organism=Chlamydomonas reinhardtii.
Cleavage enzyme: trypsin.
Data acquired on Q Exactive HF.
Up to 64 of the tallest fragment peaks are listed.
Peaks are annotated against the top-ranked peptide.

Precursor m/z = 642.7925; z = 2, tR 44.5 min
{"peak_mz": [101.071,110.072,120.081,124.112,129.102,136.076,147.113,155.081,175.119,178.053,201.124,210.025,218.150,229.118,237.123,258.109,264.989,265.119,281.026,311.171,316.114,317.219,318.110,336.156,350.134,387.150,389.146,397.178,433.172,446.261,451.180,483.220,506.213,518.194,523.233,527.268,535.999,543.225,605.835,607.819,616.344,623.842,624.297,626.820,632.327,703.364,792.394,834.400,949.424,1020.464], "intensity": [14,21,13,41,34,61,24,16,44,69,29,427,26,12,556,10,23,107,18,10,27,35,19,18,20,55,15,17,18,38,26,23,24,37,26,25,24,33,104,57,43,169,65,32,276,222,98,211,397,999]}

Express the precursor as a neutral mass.
First m/z − 1.00728, then × 2: 1283.570 Da.

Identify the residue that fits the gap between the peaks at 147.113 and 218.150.
The observed gap, 71.037, agrees with the residue mass of alanine (A), 71.037.

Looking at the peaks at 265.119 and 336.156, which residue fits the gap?
The difference is 71.037, which corresponds to alanine (A), residue mass 71.037.

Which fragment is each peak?
y1 +K 147.113, y2 +A 218.150, y3 +V 317.219, y4 +E 446.261, y6 +GE 632.327, y7 +A 703.364, y8 +M 834.400, y9 +D 949.424, y10 +A 1020.464, b2 +TY 265.119, b3 +A 336.156, b4 +D 451.180, y1-H2O 129.102, y2-NH3 201.124, b4-H2O 433.172, a2 237.123, internal EV 229.118, internal AGE 258.109, internal GEE 316.114, internal ADM 318.110, internal YAD 350.134, internal AGEE 387.150, internal ADMA 389.146, immonium Y 136.076

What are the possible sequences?
#1 TYADMAGEEVAK	secure

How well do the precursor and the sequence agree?
Calc. m/z 642.7925, error +0.1 ppm.

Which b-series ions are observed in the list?
b2, b3 and b4.

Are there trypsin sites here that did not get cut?
The peptide contains none.